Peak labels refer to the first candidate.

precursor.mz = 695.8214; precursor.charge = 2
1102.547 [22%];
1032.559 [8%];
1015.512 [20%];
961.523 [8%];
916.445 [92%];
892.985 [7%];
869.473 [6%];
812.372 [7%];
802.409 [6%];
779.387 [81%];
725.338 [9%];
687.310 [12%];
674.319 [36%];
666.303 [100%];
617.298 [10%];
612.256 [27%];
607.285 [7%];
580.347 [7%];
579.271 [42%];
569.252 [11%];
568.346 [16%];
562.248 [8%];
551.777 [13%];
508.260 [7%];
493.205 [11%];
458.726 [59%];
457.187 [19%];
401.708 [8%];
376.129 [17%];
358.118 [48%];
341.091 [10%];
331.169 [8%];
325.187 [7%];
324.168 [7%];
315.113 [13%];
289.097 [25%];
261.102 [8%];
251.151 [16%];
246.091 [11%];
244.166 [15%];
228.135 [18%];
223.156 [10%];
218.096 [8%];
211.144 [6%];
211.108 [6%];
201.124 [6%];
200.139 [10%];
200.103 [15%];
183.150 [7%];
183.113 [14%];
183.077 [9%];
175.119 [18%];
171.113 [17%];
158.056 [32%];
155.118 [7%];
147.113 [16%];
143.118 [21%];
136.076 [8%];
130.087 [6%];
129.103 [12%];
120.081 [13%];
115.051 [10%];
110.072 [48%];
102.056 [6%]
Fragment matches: 175.119 y(1) +R | 579.271 y(4) +PC(cam)F | 666.303 y(5) +S | 779.387 y(6) +L | 916.445 y(7) +H | 458.726 y(7) 2+ | 1015.512 y(8) +V | 508.260 y(8) 2+ | 1102.547 y(9) +S | 551.777 y(9) 2+ | 617.298 y(10) 2+ +M | 158.056 b(1) +(carb)-N | 289.097 b(2) +M | 376.129 b(3) +S | 612.256 b(5) +VH | 725.338 b(6) +L | 812.372 b(7) +S | 562.248 y(4)-NH3 | 358.118 b(3)-H2O | 457.187 b(4)-H2O | 261.102 a(2) | 687.310 parent-NH3 2+ | 183.113 internal LS-H2O | 201.124 internal LS | 223.156 internal HL-CO | 251.151 internal HL | 324.168 internal SVH | 110.072 Imm-H | 120.081 Imm-F
Proposed peptides:
* (carb)-NMSVHLSPC(cam)FR	confident, 99%
Mods: carbamylation on the N-terminus and carbamidomethylation on C9 | Chemical formula: C58H91N19O17S2 | Calculated mass: 1389.6282 Da | Error: +0.1 ppm | Protein's organism: Homo sapiens | Order not shown by the fragments: P8-F10

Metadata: The sample analysed here came from Homo sapiens. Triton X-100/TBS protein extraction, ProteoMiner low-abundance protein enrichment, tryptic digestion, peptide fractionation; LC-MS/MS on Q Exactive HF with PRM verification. Sample details: material: bladder tissue; method: LC-MS/MS, Q Exactive HF. Enzyme: trypsin. How were the ions fragmented? By HCD.